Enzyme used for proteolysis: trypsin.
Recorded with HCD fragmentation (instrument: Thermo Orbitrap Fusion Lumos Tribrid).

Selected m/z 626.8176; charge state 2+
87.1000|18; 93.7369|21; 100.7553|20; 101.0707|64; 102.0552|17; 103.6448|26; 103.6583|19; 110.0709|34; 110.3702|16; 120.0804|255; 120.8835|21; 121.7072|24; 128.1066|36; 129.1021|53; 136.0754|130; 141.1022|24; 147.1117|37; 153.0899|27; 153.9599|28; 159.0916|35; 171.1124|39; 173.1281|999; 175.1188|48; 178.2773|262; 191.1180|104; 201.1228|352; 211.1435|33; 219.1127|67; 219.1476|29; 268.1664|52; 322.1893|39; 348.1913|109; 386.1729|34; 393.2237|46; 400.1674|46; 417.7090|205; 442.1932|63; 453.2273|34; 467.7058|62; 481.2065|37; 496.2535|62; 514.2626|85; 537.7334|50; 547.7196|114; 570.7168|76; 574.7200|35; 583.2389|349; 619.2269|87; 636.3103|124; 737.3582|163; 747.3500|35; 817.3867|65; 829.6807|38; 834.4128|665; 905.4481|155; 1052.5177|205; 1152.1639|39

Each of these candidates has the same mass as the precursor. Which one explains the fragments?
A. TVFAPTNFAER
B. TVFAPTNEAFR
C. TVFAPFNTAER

The answer is B. Matched b and y ion counts: 10 for A, 12 for B and 9 for C.

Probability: 99%
Peak labels:
173.1281  a2
834.4128  y7
201.1228  b2
120.0804  Imm-F
417.7090  y7(2+)
1052.5177  y9
737.3582  y6
905.4481  y8
636.3103  y5
348.1913  b3
191.1180  FA-CO internal
219.1127  FA internal
817.3867  y7-NH3
442.1932  PTNE internal
175.1188  y1
393.2237  y3
322.1893  y2
453.2273  y8(2+)
102.0552  Imm-E